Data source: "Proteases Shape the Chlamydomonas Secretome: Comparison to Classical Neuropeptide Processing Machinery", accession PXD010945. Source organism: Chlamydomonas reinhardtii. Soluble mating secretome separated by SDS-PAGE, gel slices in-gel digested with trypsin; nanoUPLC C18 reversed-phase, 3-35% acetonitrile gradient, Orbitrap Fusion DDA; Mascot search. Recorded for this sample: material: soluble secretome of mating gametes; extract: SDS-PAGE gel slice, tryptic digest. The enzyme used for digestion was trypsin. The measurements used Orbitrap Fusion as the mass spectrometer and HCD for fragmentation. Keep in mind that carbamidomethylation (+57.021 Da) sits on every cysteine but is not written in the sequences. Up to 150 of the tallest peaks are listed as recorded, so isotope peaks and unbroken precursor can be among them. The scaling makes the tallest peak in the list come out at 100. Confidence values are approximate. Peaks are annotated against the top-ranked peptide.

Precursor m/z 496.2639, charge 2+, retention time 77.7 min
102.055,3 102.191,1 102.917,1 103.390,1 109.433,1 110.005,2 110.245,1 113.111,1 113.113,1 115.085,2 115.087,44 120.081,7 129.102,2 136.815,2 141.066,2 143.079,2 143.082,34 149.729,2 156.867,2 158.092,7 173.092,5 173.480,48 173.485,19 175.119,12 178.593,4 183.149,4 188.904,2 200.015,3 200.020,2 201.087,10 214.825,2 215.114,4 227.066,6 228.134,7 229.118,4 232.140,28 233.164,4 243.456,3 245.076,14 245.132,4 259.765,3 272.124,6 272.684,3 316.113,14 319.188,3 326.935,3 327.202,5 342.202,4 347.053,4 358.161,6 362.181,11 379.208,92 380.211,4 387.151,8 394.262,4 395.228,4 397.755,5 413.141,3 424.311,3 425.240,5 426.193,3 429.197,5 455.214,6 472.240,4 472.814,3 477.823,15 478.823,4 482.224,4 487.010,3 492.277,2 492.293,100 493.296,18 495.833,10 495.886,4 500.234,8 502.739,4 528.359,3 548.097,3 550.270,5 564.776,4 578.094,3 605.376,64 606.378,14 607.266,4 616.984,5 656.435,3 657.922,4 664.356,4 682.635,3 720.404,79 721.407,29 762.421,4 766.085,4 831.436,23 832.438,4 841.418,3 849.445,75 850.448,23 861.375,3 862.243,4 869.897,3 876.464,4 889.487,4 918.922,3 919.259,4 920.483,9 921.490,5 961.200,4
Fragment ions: 175.119 is y1; 232.140 is y2; 379.208 is y3; 492.293 is y4; 605.376 is y5; 720.404 is y6; 849.445 is y7; 920.483 is y8; 143.082 is b2; 272.124 is b3; 387.151 is b4; 500.234 is b5; 158.092 is y1-NH3; 215.114 is y2-NH3; 362.181 is y3-NH3; 831.436 is y7-H2O; 482.224 is b5-H2O; 115.087 is a2; 472.240 is a5; 173.092 is int. AE-CO; 201.087 is int. AE; 227.066 is int. ED-H2O; 229.118 is int. DL; 245.076 is int. ED; 316.113 is int. AED; 342.202 is int. DLI; 358.161 is int. EDL; 429.197 is int. AEDL; 102.055 is E immonium; 120.081 is F immonium; 380.211 is y3 iso1; 493.296 is y4 iso1; 606.378 is y5 iso1; 721.407 is y6 iso1; 832.438 is y7-H2O iso1; 850.448 is y7 iso1; 921.490 is y8 iso1
Interpretation: AAEDLIFGR
Reliability: high
Modifications: none | Chemical formula: C44H70N12O14 | Theoretical neutral mass: 990.5134 Da | Precursor mass error: -0.2 ppm | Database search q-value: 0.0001 | Protein match: Inositol-1-monophosphatase (CHLRE_06g278202v5, A0A2K3DP54) | Location: 56-64 | Organism: Chlamydomonas reinhardtii | Neutral mass: 990.513 Da | Stretches of unproven order: none